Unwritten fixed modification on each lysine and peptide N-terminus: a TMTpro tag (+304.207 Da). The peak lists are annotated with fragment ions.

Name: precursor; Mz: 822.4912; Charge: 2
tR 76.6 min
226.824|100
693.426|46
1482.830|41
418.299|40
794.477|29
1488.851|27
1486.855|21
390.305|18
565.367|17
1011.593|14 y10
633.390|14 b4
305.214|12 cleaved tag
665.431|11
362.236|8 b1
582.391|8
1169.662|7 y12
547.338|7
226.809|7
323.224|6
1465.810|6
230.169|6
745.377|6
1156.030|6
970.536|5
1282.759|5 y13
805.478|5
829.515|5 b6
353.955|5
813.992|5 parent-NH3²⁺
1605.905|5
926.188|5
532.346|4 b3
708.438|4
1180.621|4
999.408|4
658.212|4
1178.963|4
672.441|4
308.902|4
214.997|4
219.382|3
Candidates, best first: {"GLGTPVGSLLVGNR": 0.90}
Mods: only the fixed ones; Explained intensity: 14%

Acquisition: The proteins underwent trypsin digestion. Analysis was carried out on Orbitrap Fusion Lumos.